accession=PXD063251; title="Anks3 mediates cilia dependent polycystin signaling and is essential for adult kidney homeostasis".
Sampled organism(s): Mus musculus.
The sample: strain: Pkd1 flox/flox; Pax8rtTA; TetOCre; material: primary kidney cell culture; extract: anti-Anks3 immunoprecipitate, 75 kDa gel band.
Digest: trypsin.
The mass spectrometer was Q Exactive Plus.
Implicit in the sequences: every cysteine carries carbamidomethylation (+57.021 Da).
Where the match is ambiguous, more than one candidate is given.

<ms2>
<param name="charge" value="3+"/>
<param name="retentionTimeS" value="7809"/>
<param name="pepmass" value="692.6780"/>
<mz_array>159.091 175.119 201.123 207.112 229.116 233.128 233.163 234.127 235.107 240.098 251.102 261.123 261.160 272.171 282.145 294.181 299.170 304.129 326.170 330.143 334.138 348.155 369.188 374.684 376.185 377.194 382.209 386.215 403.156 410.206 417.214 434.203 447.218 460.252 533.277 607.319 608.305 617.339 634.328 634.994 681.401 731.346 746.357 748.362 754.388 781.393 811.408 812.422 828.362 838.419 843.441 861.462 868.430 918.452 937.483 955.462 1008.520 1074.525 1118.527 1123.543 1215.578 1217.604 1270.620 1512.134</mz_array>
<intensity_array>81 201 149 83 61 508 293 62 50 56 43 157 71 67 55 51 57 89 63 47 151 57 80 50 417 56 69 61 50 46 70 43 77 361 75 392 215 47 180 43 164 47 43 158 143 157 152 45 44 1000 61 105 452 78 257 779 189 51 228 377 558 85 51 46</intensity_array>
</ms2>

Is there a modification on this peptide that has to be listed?
No.

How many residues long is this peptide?
19 residues long.

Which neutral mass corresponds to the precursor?
Result 2075.012 Da; calc: (m/z − 1.00728) × 3.

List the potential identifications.
YASIQQGLPYSGGFFSTPR - 99%

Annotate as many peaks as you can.
y1 (175.119), y2 (272.171), y4 (460.252), y5 (607.319), y6 (754.388), y7 (811.408), y8 (868.430), y9 (955.462), y10 (1118.527), y11 (1215.578), b2 (235.107), b7 (748.362), y6-17^2 (369.188), b3-18 (304.129), b4-18 (417.214), b8-18 (843.441), a2 (207.112), int SI (201.123), int PY-28 (233.128), int YS (251.102), int PY (261.123), int QGL (299.170), int PYS-18 (330.143), int PYS (348.155)
Probably co-isolated: IFDAVGFTFPNR [z=2] - b2 (261.160), b3 (376.185), y3 (386.215), y5 (634.328), y7 (838.419), y8 (937.483), y9 (1008.520), y11 (1270.620)